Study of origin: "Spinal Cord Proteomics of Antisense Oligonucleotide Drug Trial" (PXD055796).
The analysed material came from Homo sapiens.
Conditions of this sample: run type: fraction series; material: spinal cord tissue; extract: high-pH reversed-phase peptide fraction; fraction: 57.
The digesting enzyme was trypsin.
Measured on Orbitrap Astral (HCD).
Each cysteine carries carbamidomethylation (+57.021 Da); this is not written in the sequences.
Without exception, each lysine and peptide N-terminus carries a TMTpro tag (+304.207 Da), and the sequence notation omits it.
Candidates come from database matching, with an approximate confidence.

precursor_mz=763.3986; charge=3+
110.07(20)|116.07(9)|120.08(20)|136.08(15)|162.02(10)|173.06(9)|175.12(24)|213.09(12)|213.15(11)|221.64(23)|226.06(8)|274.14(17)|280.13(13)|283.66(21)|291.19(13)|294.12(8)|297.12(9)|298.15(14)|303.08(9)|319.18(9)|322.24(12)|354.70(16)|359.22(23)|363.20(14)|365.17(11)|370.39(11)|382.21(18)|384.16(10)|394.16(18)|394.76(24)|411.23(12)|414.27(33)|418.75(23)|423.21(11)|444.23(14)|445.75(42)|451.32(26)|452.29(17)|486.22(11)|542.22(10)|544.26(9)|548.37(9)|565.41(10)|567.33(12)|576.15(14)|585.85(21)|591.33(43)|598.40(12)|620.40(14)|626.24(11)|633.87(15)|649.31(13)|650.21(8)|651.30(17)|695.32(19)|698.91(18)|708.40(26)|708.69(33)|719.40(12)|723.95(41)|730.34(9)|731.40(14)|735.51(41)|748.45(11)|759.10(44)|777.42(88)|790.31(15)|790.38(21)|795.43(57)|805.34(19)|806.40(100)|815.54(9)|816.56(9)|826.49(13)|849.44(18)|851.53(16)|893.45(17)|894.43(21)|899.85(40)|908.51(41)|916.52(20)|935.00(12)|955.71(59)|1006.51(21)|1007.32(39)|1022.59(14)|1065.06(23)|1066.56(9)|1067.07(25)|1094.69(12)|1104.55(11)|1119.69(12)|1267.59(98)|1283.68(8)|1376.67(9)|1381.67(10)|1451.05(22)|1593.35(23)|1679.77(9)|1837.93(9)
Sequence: FNAASILCTLSPFNCIR, probability 99%
Calculated mass: 2287.1778 Da
Precursor error: -1.7 ppm
Explained intensity: 25%
Cleavages seen: 8 of 16
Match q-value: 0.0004
Source protein: Sodium channel protein type 7 subunit alpha (SCN7A, Q01118)
Location: 92-108
Taxon: Homo sapiens
Neutral mass: 2287.174 Da
Ion assignments:
| m/z | ion |
|---|---|
| 175.12 | y1 |
| 806.40 | y6 |
| 1006.51 | y8 |
| 1267.59 | y10 |
| 452.29 | b1 |
| 708.40 | b4 |
| 795.43 | b5 |
| 908.51 | b6 |
| 544.26 | y4-H2O |
| 777.42 | b5-H2O |
| 120.08 | imm. F |